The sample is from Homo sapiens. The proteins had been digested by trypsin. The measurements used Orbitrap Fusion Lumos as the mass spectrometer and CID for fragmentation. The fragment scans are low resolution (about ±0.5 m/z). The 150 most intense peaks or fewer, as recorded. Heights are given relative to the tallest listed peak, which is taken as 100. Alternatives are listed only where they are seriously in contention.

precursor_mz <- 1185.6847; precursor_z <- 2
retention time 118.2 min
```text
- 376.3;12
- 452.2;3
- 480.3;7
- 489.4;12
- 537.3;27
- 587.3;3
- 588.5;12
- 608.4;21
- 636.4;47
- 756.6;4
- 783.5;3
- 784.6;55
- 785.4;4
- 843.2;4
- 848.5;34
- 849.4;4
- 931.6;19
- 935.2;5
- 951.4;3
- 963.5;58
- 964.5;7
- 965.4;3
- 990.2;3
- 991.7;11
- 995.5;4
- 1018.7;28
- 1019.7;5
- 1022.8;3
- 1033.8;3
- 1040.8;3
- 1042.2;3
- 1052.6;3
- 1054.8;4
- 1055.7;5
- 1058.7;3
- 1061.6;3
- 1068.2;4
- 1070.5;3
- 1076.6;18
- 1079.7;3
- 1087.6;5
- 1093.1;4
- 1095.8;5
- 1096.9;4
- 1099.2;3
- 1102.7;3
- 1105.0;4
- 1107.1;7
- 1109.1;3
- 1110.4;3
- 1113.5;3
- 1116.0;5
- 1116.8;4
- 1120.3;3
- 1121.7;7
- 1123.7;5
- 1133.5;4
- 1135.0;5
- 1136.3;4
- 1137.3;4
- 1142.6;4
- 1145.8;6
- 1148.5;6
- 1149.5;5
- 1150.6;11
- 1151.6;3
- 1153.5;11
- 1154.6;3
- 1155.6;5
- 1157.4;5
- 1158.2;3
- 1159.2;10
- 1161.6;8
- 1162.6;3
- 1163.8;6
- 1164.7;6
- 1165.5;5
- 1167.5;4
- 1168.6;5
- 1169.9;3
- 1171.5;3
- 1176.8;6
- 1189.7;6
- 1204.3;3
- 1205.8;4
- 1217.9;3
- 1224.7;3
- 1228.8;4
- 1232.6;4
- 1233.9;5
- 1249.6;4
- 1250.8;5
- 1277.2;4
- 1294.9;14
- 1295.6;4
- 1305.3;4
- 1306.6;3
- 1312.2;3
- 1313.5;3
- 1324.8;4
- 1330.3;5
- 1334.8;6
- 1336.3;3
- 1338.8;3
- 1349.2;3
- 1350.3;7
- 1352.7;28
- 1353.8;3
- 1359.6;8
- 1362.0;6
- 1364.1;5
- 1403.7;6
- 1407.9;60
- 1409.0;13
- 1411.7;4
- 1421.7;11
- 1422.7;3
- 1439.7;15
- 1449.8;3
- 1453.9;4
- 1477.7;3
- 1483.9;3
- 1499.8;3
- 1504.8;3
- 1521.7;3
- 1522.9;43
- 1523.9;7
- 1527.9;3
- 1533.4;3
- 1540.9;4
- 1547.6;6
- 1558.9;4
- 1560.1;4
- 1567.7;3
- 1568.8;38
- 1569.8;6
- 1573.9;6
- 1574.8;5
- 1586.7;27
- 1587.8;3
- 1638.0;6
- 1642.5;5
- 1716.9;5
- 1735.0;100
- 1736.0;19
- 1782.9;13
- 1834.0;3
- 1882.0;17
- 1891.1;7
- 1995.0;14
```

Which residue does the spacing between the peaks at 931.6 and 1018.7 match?
For a gap of 87.1, the match is serine (S), with residue mass 87.0.

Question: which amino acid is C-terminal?
K (lysine).

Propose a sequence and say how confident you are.
(+229.16)-SYGVPDDLLYSFPVVIK(+229.16)
Chance of being right: 0.99

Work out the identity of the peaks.
- 376.3: y(1)
- 452.2: a(2)
- 480.3: b(2)
- 489.4: y(2)
- 537.3: b(3)
- 588.5: y(3)
- 608.4: a(4)
- 636.4: b(4)
- 784.6: y(5)
- 785.4: y(5)+i
- 848.5: b(6)
- 849.4: b(6)+i
- 931.6: y(6)
- 963.5: b(7)
- 964.5: b(7)+i
- 1018.7: y(7)
- 1019.7: y(7)+i
- 1076.6: b(8)
- 1163.8: y(8)-18
- 1164.7: y(8)-17
- 1189.7: b(9)
- 1294.9: y(9)
- 1334.8: b(10)-18
- 1352.7: b(10)
- 1353.8: b(10)+i
- 1407.9: y(10)
- 1409.0: y(10)+i
- 1421.7: b(11)-18
- 1422.7: b(11)-18+i
- 1439.7: b(11)
- 1522.9: y(11)
- 1523.9: y(11)+i
- 1568.8: b(12)-18
- 1569.8: b(12)-18+i
- 1586.7: b(12)
- 1587.8: b(12)+i
- 1638.0: y(12)
- 1735.0: y(13)
- 1736.0: y(13)+i
- 1782.9: b(14)
- 1834.0: y(14)
- 1882.0: b(15)
- 1891.1: y(15)
- 1995.0: b(16)

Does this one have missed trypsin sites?
None.

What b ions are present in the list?
b2, b3, b4, b6, b7, b8, b9, b10, b11, b12, b14, b15 and b16.

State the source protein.
Malate dehydrogenase, cytoplasmic (MDH1, P40925), residues 277 to 293.